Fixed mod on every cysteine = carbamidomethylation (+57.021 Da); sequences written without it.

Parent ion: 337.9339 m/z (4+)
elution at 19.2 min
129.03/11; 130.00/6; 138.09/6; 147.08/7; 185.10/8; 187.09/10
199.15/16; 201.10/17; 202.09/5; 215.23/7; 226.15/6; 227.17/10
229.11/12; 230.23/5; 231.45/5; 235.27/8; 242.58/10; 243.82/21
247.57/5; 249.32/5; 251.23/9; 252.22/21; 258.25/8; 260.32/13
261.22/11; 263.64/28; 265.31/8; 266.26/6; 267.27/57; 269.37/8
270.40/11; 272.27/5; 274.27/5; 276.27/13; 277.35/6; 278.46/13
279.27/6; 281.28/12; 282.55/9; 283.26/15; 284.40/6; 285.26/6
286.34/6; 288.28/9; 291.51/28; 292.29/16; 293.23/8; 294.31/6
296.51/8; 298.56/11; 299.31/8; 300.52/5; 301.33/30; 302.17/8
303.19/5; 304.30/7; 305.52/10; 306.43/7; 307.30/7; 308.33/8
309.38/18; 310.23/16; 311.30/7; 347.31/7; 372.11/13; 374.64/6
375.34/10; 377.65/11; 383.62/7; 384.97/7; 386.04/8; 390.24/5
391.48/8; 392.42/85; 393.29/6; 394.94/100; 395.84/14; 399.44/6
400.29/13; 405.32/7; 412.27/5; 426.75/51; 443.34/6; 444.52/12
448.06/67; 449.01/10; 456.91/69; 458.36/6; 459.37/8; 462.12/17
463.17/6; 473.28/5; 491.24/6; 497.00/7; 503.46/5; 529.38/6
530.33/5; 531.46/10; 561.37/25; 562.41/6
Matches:
  AM[Oxidation]KDVLGDKVEK | 99%
Matched intensity: 17% | Bonds covered: 7 of 11 | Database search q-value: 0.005 | Precursor neutral mass: 1347.706 Da | Residues whose order the peaks leave open: M2-K3, L6-D8, E11-K12
What each peak is:
y(2): 276.27
b(3): 347.31
y(3): 375.34
y(7)++: 394.94
y(11)+++: 426.75
y(8)++: 444.52
y(4): 503.46
b(5): 561.37
b(5) M+1: 562.41

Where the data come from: Species: Trypanosoma cruzi Dm28c. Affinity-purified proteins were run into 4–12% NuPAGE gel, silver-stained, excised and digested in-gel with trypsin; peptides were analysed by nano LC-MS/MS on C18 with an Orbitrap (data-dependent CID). Sample details: strain: Dm28c; genotype: wild type. Proteolysis: trypsin. Spectra were acquired on LTQ Orbitrap XL ETD. Fragment tolerance: 0.5 m/z.